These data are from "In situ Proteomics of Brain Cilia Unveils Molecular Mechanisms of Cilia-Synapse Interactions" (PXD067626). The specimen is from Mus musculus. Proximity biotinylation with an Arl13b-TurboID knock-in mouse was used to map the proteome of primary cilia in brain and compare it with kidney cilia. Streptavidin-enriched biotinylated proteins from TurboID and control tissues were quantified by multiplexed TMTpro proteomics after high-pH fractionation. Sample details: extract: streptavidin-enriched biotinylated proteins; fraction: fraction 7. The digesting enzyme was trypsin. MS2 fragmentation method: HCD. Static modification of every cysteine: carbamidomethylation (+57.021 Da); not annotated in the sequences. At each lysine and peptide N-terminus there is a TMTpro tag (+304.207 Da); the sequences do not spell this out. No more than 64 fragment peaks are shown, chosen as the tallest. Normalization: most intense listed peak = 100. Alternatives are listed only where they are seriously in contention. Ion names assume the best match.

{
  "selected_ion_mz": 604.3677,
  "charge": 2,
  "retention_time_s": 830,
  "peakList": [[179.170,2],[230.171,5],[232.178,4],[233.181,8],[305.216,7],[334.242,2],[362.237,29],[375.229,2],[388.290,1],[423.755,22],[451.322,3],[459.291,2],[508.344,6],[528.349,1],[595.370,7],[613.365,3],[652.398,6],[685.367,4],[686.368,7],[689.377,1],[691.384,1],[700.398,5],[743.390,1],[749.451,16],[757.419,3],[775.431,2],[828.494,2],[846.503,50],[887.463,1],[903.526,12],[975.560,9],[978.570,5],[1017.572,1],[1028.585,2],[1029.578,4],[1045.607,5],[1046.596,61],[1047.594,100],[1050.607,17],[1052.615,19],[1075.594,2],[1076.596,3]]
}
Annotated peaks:
mz,ion
305.216,intact tag
334.242,a1
362.237,b1
375.229,y5^2
423.755,y6^2
451.322,y1
459.291,b2
508.344,y2
528.349,a3
595.370,y3
613.365,b4
652.398,y4
700.398,b5
749.451,y5
757.419,b6
828.494,y6-H2O
846.503,y6
Proposed peptide: GPPGSGK 0.99
Chemical formula: C41[13C]14H92N10[15N]4O15; Mass error: -0.8 ppm; Bond coverage: 6 of 6; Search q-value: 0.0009; Neutral mass: 1206.721 Da; Residues the ladder does not order: none